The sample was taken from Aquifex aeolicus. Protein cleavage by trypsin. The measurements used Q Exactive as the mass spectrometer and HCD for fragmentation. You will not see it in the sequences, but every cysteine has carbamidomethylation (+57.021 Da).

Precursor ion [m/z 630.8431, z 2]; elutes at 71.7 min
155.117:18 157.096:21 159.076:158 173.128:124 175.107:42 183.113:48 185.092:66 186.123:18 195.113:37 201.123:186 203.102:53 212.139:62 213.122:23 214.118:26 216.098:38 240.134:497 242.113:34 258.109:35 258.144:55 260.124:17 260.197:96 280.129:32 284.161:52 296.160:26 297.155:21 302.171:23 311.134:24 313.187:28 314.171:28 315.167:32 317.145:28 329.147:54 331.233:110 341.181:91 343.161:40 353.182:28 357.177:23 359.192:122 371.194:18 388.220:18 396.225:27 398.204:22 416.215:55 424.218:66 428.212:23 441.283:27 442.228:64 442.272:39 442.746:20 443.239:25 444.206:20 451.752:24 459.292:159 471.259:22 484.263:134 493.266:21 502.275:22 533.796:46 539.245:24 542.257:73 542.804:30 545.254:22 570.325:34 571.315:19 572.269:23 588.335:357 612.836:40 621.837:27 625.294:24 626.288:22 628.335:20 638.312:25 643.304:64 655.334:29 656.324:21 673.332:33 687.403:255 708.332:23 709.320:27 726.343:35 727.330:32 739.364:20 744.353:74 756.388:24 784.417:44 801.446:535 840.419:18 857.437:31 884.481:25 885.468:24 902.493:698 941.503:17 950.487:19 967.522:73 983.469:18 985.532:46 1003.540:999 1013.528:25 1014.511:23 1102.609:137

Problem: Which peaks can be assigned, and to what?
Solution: 159.076 -> b2; 173.128 -> int. TV-CO; 175.107 -> int. TT-CO; 183.113 -> int. TV-H2O; 185.092 -> int. TT-H2O; 186.123 -> int. NV-CO; 201.123 -> int. TV; 203.102 -> int. TT; 214.118 -> int. NV; 216.098 -> int. TN; 240.134 -> b3-H2O; 258.109 -> int. EQ; 258.144 -> b3; 260.197 -> y2; 284.161 -> int. TVT-H2O; 297.155 -> int. TNV-H2O; 302.171 -> int. TVT; 311.134 -> int. EQA-H2O; 313.187 -> int. QAI; 315.167 -> int. TNV; 317.145 -> int. TTN; 329.147 -> int. EQA; 331.233 -> y3; 341.181 -> b4-H2O; 343.161 -> int. NVE; 357.177 -> int. VEQ; 359.192 -> b4; 416.215 -> int. VTTN; 428.212 -> int. VEQA; 441.283 -> y4-H2O; 442.228 -> b5-H2O; 442.746 -> y8-H2O++; 443.239 -> y8-NH3++; 444.206 -> int. TNVE; 451.752 -> y8++; 459.292 -> y4; 493.266 -> y9-H2O++; 502.275 -> y9++; 542.804 -> y10-H2O++; 570.325 -> y5-H2O; 588.335 -> y5; 621.837 -> prec-H2O++; 655.334 -> b7-H2O; 656.324 -> b7-NH3; 687.403 -> y6; 784.417 -> y7-NH3; 801.446 -> y7; 884.481 -> y8-H2O; 885.468 -> y8-NH3; 902.493 -> y8; 985.532 -> y9-H2O; 1003.540 -> y9; 1102.609 -> y10

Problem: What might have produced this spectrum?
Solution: GTVTTNVEQAIK [near certain]